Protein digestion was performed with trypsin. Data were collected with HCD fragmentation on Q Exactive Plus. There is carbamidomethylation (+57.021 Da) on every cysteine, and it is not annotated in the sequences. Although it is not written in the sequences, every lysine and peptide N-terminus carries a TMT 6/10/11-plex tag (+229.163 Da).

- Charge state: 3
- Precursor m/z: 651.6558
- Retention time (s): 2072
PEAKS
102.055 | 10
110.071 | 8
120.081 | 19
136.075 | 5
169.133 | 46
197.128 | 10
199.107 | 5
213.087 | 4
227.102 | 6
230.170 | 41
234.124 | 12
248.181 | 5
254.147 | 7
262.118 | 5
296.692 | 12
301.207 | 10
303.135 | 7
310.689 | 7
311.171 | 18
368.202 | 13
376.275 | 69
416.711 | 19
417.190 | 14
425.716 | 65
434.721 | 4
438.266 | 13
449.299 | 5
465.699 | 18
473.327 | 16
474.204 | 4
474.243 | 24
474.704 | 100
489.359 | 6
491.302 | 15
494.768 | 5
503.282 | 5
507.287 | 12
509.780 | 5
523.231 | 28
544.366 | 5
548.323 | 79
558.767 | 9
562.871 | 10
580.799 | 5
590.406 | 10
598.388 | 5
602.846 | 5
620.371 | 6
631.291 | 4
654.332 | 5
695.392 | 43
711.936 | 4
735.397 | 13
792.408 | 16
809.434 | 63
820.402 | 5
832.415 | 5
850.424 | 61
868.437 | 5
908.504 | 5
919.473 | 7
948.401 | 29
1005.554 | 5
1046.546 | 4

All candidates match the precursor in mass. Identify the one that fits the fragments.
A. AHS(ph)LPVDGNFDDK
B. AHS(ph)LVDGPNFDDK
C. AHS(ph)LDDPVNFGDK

Option C, AHS(ph)LDDPVNFGDK. Number of matched b and y ions: 5 for A, 5 for B and 15 for C.

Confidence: 0.99
Peak annotations:
376.28 y1
491.30 y2
548.32 y3
695.39 y4
809.43 y5
908.50 y6
1005.55 y7
503.28 y7++
301.21 b1
438.27 b2
303.14 b3++
417.19 b5++
948.40 b6
474.70 b6++
523.23 b7++
792.41 y5-NH3
494.77 y7-NH3++
507.29 b3-H3PO4
254.15 b3-H3PO4++
620.37 b4-H3PO4
310.69 b4-H3PO4++
735.40 b5-H3PO4
368.20 b5-H3PO4++
850.42 b6-H3PO4
425.72 b6-H3PO4++
465.70 b6-H2O++
474.24 b7-H3PO4++
1046.55 b8-H3PO4
580.80 b9-H3PO4++
654.33 b10-H3PO4++
169.13 internal PV-CO
197.13 internal PV
213.09 internal DP
234.12 internal NF-CO
262.12 internal NF
311.17 internal PVN
110.07 H immonium
120.08 F immonium
230.17 cleaved tag